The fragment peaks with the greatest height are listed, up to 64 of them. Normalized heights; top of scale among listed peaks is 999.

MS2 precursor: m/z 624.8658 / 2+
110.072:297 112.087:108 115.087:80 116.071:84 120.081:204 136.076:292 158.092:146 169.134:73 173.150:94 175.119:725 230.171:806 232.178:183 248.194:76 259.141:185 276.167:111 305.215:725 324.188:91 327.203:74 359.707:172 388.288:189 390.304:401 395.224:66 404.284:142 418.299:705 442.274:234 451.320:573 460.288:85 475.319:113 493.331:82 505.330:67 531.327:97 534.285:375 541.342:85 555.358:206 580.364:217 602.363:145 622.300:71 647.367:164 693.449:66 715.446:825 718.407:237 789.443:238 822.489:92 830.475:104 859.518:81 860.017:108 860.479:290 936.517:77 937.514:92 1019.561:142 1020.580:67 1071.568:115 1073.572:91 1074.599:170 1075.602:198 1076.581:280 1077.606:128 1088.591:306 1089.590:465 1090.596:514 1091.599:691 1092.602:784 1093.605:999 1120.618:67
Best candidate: (tmtpro)-NDIAAAITR
Conf.: 99%
Chemical formula: C47[13C]7H94N14[15N]2O17
Calculated monoisotopic mass: 1247.7158 Da
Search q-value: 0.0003
Stretches of unproven order: none
Matched peaks:
mz,ion
112.09,R-NH3 immonium
158.09,y(1)-NH3
175.12,y(1)
259.14,y(2)-NH3
276.17,y(2)
305.22,intact tag
327.20,internal-IAAA
442.27,y(4)-H2O
460.29,y(4)
531.33,y(5)
534.29,b(2)
602.36,y(6)
647.37,b(3)
715.45,y(7)
718.41,b(4)
789.44,b(5)
830.48,y(8)
860.48,b(6)

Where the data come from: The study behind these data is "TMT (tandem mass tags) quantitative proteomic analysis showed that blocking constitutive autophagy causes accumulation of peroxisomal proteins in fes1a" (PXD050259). Sample from Arabidopsis thaliana. Conditions of this sample: material: seedlings; medium: MS solid medium. The peptides result from digestion with trypsin. The spectra come from Q Exactive HF, and fragmentation was by HCD.